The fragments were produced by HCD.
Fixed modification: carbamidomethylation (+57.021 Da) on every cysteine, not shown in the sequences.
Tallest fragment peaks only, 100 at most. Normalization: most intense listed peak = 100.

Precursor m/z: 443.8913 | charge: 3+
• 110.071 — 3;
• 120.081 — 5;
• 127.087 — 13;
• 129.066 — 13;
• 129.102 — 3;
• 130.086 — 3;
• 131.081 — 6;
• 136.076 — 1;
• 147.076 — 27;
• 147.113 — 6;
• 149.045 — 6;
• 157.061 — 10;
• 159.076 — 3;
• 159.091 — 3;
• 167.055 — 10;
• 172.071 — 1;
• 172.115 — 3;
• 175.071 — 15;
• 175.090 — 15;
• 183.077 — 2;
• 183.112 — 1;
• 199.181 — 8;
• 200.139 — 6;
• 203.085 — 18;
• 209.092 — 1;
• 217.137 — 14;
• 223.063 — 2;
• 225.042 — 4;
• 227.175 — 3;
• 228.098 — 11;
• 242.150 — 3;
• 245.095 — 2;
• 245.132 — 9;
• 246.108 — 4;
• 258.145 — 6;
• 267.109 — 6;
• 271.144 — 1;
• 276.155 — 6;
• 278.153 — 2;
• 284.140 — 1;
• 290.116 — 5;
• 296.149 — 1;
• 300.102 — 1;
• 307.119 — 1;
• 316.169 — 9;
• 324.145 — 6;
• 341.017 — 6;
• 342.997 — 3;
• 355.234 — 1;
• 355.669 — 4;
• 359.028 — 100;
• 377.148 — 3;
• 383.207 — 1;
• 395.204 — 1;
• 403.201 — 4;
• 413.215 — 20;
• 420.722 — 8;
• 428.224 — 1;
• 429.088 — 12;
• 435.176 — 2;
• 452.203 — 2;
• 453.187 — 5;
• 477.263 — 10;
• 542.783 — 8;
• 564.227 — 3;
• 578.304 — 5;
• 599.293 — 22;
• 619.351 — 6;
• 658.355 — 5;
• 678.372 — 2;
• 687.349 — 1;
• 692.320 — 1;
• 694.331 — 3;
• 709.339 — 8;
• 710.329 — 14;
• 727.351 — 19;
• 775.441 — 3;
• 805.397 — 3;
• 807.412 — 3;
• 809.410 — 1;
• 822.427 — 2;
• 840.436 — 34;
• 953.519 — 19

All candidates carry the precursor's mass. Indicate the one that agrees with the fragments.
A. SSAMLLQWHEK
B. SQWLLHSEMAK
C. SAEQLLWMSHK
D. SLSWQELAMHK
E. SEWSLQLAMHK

A, SSAMLLQWHEK. Tally of matched b and y ions: 14 for A, 2 for B, 2 for C, 1 for D and 1 for E.

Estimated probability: 0.99
Peak labels:
ion	m/z
immonium H	110.07
y1-H2O+	129.10
y1-NH3+	130.09
int(SA-CO)	131.08
a2+	147.08
y1+	147.11
b2-H2O+	157.06
int(SA)	159.08
immonium W	159.09
b2+	175.07
int(AM-CO)	175.09
int(LL-CO)	199.18
int(AM)	203.09
int(ML-CO)	217.14
int(LL)	227.18
b3-H2O+	228.10
int(LQ)	242.15
int(ML)	245.13
b3+	246.11
y2-H2O+	258.15
int(HE)	267.11
y2+	276.16
int(SAM)	290.12
int(WH-CO)	296.15
int(AML)	316.17
int(WH)	324.15
int(LLQ)	355.23
y5-NH3++	355.67
b4+	377.15
y3-H2O+	395.20
int(SAML)	403.20
y3+	413.22
y6++	420.72
int(WHE-H2O)	435.18
int(QWH)	452.20
int(WHE)	453.19
y7++	477.26
y8++	542.78
y9++	578.30
y4+	599.29
y5-H2O+	709.34
y5-NH3+	710.33
y5+	727.35
y6-H2O+	822.43
y6+	840.44
y7+	953.52